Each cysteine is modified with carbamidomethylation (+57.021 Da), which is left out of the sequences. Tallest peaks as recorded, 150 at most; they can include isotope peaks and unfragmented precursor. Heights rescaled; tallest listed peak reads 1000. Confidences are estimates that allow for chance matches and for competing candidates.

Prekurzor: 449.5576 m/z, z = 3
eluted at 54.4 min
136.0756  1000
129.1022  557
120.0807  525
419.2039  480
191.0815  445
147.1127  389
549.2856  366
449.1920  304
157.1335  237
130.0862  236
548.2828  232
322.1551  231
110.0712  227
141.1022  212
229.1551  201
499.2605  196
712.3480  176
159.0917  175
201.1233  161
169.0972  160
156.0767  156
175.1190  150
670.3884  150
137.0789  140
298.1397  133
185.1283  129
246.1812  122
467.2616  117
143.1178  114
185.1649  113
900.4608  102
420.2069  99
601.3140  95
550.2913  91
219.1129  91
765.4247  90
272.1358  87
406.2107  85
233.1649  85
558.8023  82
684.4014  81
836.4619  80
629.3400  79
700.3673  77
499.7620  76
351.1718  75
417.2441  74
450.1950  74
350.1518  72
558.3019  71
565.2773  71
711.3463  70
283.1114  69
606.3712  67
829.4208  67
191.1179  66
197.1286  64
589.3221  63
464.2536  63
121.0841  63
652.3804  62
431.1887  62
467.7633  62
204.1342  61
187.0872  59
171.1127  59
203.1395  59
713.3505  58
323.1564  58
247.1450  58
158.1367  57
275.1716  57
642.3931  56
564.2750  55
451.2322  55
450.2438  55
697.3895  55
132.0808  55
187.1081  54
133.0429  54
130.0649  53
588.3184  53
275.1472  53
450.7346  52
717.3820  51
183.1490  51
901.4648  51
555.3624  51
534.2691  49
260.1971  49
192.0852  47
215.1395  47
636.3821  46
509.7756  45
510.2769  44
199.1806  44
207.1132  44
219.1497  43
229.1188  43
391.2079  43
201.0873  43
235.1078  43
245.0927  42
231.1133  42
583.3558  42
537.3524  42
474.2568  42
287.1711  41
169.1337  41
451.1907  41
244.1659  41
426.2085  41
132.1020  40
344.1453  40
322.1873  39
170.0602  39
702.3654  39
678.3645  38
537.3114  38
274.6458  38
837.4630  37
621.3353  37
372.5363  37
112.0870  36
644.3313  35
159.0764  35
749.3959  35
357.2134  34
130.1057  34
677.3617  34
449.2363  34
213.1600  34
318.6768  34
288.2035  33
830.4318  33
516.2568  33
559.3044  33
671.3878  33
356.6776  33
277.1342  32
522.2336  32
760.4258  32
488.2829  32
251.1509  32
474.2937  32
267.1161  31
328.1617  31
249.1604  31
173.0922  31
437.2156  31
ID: YWPAEVHLM[+15.9949]GK
Estimated probability: 0.99
Close rivals: -
Molecular formula: C63H91N15O16S
Calculated monoisotopic mass: 1345.6489 Da
Precursor mass error: +1.5 ppm
Share of listed intensity explained: 38%
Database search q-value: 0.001
Precursor neutral mass: 1345.651 Da
Marked peaks: 110.0712 H immonium | 129.1022 y1-H2O | 130.0862 y1-NH3 | 130.1057 y1-H2O 13C | 136.0756 Y immonium | 137.0789 Y immonium 13C | 147.1127 y1 | 159.0917 W immonium | 187.1081 y2-NH3 | 204.1342 y2 | 287.1711 y3-CH4SO | 298.1397 int. PAE | 322.1551 a2 | 323.1564 a2 13C | 350.1518 b2 | 351.1718 y3 | 406.2107 y7-H2O++ | 419.2039 a3 | 420.2069 a3 13C | 437.2156 int. AEVH | 464.2536 y4 | 467.2616 y9-CH4SO++ | 467.7633 y9-CH4SO++ 13C | 499.2605 y9++ | 499.7620 y9++ 13C | 534.2691 int. PAEVH | 537.3114 y5-CH4SO | 601.3140 y5 | 636.3821 y6-CH4SO | 765.4247 y7-CH4SO | 829.4208 y7 | 830.4318 y7 13C | 836.4619 y8-CH4SO | 837.4630 y8-CH4SO 13C | 900.4608 y8 | 901.4648 y8 13C

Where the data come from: Protease for the digest: trypsin. Instrument: Orbitrap Exploris 480 (fragmentation by HCD).